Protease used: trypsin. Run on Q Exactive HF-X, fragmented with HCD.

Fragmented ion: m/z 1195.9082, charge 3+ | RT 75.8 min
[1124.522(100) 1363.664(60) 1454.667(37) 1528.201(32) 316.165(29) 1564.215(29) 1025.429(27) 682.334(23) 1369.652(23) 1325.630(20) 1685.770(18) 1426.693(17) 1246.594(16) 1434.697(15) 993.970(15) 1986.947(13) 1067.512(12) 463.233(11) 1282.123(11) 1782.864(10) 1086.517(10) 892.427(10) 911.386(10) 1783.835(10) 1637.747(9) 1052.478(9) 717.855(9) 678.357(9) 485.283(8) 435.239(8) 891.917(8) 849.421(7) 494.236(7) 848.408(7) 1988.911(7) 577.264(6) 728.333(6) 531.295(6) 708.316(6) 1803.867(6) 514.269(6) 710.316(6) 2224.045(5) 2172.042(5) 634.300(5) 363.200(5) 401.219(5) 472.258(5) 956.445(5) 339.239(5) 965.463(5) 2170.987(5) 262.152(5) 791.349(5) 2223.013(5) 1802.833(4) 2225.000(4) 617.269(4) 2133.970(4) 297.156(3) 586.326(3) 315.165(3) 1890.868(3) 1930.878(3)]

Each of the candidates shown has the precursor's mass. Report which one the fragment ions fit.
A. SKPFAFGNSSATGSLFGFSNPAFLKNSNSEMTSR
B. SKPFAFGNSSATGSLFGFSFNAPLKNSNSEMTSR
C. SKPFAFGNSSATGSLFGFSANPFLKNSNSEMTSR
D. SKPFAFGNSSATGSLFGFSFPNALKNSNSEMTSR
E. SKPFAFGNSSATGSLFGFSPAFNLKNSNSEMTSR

Option B. Matched fragment ions of the b and y series: 26 for A, 31 for B, 26 for C, 26 for D and 26 for E.

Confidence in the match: 0.99
Peak annotations: 262.152 y2 | 316.165 internal PFA | 339.239 internal PLK | 363.200 y3 | 463.233 internal PFAF | 494.236 y4 | 514.269 b5-NH3 | 531.295 b5 | 577.264 y10++ | 634.300 internal PFAFGN | 678.357 b6 | 682.334 y12++ | 710.316 y6 | 717.855 y13++ | 848.408 y15++ | 849.421 b8 | 891.917 y16++ | 911.386 y8 | 956.445 y17-H2O++ | 965.463 y17++ | 993.970 y18++ | 1025.429 y9 | 1067.512 y19++ | 1246.594 y23++ | 1282.123 y24++ | 1325.630 y25++ | 1363.664 y12 | 1434.697 y13 | 1454.667 y28++ | 1528.201 y29++ | 1685.770 y32++ | 1782.864 y16 | 1803.867 b18 | 1890.868 b19 | 1986.947 y18 | 2133.970 y19 | 2223.013 b22